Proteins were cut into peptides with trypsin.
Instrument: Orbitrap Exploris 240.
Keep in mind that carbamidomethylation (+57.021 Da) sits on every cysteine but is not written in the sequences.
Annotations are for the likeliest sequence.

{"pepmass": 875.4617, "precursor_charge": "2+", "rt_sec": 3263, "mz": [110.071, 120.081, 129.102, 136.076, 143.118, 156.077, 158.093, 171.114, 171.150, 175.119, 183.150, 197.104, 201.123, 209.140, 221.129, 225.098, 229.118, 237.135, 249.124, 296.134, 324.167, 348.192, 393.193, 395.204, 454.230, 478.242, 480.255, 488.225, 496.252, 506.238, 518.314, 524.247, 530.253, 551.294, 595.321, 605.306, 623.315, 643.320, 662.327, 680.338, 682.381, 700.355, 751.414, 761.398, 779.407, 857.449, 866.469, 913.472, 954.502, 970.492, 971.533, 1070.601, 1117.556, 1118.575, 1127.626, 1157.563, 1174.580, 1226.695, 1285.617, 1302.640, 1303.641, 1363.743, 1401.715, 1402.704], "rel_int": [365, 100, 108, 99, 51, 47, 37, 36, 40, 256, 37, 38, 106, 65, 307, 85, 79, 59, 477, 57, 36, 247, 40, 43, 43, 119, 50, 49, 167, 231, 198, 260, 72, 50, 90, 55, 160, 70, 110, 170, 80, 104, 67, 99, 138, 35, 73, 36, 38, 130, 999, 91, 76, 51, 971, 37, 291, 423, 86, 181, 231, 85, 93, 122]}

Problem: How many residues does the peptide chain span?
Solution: The peptide is 16 residues long.

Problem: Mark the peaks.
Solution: immonium H (110.071), internal-VA-CO (143.118), y1-NH3 (158.093), internal-VA (171.114), y1 (175.119), internal-SH-CO (197.104), a2 (201.123), internal-HV-CO (209.140), internal-SH (225.098), b2 (229.118), internal-HV (237.135), internal-ASH (296.134), internal-SHV (324.167), internal-VASH (395.204), internal-PLQD (454.230), a5 (496.252), b5-H2O (506.238), y4 (518.314), b5 (524.247), a6 (595.321), b6-H2O (605.306), b6 (623.315), b7-H2O (662.327), b7 (680.338), y12²⁺ (682.381), a8 (751.414), y6 (761.398), b8 (779.407), y7-NH3 (857.449), parent-H2O²⁺ (866.469), y8-NH3 (954.502), y8 (971.533), y9 (1070.601), y10 (1127.626), y11 (1226.695), y12 (1363.743)

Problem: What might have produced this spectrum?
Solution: EVASHVGVPLQDLMVR
Assignment confidence: good

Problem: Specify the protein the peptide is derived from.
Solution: Aspartyl aminopeptidase (DNPEP, G1T3E6), residues 396 to 411.

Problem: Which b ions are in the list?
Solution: b2, b5, b6, b7 and b8.